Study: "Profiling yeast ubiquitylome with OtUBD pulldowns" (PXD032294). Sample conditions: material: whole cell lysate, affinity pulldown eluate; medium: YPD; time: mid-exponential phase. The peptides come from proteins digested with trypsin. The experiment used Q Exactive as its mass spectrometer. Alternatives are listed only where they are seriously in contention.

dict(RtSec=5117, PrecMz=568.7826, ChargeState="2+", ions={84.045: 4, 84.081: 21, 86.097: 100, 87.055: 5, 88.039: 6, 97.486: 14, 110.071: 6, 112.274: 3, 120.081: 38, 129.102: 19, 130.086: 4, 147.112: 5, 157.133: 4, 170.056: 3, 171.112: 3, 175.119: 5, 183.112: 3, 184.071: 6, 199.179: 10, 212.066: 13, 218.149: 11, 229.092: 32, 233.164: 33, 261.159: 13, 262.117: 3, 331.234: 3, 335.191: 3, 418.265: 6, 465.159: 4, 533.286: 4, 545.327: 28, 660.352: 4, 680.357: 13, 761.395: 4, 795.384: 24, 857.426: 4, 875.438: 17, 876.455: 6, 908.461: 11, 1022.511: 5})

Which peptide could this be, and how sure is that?
NNIDFDSIAK, probability 0.99

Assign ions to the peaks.
immonium K-NH3 (84.081), immonium L/I (86.097), a1 (87.055), immonium D (88.039), immonium F (120.081), y1-H2O (129.102), y1-NH3 (130.086), y1 (147.112), b2-NH3 (212.066), y2 (218.149), b2 (229.092), y3 (331.234), y4 (418.265), internal DFDS (465.159), y5 (533.286), y6 (680.357), y7 (795.384), y8 (908.461), y9 (1022.511)

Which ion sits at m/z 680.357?
It is y6 at m/z 680.357: the last 6 residues (FDSIAK), charge 1+.

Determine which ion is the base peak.
What appears at m/z 86.097 is immonium L/I, namely the immonium ion of leucine or isoleucine.

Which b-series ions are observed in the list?
b2.

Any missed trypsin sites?
There are none.